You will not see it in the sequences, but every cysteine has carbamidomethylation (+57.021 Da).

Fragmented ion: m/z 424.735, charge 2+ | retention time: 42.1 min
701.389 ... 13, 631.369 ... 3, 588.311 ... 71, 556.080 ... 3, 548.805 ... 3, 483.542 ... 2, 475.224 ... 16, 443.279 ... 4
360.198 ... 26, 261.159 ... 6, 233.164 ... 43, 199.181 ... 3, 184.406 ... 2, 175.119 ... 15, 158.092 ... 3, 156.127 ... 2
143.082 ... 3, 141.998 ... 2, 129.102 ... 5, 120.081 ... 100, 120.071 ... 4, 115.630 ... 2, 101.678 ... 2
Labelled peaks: 175.119 (y1 +R) | 360.198 (y3 +NA) | 475.224 (y4 +D) | 588.311 (y5 +L) | 701.389 (y6 +L) | 261.159 (b2 +FL) | 158.092 (y1-NH3) | 233.164 (a2) | 120.081 (imm(F))
Peptide: FLLDNAR (99%)
Mods: none | Theoretical neutral mass: 847.4552 Da | Explained intensity: 88% | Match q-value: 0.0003 | Protein's organism: Homo sapiens

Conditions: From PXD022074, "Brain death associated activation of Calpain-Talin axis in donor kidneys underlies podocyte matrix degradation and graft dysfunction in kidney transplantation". Source species: Homo sapiens. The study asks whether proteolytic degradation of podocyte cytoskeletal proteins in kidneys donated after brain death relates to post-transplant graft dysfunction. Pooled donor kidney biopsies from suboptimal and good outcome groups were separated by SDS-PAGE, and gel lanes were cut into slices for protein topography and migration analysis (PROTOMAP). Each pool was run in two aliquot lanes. Sample details: run type: fraction series; material: kidney cortex biopsy, pooled; fraction: gel slice 11. The digest was prepared with trypsin. The measurements were made on Q Exactive HF.